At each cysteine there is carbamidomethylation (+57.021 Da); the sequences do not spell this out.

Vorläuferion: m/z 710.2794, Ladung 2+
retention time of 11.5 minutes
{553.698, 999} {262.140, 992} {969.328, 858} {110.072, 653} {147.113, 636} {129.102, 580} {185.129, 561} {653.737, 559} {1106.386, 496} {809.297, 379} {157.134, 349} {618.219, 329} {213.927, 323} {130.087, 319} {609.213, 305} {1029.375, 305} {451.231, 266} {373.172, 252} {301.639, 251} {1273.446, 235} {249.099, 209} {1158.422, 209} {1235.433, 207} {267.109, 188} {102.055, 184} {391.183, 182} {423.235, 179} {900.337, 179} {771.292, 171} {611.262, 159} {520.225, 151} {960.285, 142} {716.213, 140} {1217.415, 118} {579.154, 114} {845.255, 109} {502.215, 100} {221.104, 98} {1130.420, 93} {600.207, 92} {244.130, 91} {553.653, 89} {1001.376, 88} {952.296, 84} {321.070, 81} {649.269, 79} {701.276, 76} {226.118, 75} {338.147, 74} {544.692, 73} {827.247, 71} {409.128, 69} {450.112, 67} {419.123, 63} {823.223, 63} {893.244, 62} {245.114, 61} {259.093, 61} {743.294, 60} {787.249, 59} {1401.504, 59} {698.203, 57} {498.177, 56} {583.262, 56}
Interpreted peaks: 102.055 immonium E, 110.072 immonium H, 129.102 y(1)-H2O, 130.087 y(1)-NH3, 147.113 y(1), 157.134 a(2), 185.129 b(2), 244.130 y(2)-H2O, 245.114 y(2)-NH3, 249.099 internal EH-H2O, 259.093 internal EE, 262.140 y(2), 267.109 internal EH, 321.070 internal CC, 338.147 internal AEH, 373.172 y(3)-H2O, 391.183 y(3), 419.123 internal CEE, 423.235 a(4), 450.112 internal CCE, 451.231 b(4), 498.177 internal AEHC, 502.215 y(4)-H2O, 520.225 y(4), 544.692 y(8)-H2O++, 553.698 y(8)++, 579.154 internal CCEE, 583.262 a(5), 609.213 y(9)-H2O++, 611.262 b(5), 618.219 y(9)++, 649.269 y(5), 653.737 y(10)++, 701.276 parent-H2O++, 743.294 a(6), 771.292 b(6), 809.297 y(6), 900.337 b(7), 952.296 y(7)-NH3, 969.328 y(7), 1001.376 a(8), 1029.375 b(8), 1106.386 y(8), 1130.420 a(9), 1158.422 b(9), 1217.415 y(9)-H2O, 1235.433 y(9), 1273.446 b(10)
Best match: LAEHCCEEEDK (0.99)
PTMs: only the fixed ones
Molecular formula: C55H86N16O24S2
Calculated monoisotopic mass: 1418.5442 Da
Matched intensity: 88%
Bond coverage: 10 of 10
Observed mass: 1418.544 Da
Stretches of unproven order: none

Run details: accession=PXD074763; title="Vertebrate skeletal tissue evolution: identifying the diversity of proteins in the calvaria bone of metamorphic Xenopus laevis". The sample comes from Xenopus laevis. Conditions of this sample: material: calvaria bone (frontoparietal); time: stage NF60 (metamorphic tadpole). Proteolysis was carried out with trypsin. Spectra from Q Exactive HF-X, fragmentation method HCD.